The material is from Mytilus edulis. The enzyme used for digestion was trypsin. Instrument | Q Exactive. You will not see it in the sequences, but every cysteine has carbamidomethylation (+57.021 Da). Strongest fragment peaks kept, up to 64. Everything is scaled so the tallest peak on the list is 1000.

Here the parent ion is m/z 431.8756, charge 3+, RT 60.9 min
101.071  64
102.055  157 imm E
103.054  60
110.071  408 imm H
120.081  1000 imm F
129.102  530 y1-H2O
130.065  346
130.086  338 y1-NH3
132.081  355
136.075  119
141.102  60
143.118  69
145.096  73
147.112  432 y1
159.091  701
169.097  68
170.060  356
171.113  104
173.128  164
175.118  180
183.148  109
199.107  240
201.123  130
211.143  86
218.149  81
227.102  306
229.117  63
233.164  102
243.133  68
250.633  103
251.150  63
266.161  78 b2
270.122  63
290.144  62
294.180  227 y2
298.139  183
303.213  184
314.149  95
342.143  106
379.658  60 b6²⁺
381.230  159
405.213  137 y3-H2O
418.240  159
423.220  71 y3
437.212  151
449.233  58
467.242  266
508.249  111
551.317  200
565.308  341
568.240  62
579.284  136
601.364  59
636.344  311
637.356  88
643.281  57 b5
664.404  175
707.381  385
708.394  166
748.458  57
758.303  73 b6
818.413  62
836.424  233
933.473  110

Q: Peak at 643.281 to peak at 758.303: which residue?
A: With a residue mass of 115.027, aspartate (D) matches the gap of 115.022.

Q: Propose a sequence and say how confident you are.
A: HKDFDDLEFK
Posterior probability: 99%

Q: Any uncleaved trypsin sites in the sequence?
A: Missed cleavage count: 1; located after K2.

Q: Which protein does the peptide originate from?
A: Uncharacterized protein (MEDL_45509, A0A8S3TGV4), residues 141 to 150.

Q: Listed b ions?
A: b2, b5 and b6.

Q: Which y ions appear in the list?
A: y1, y2 and y3.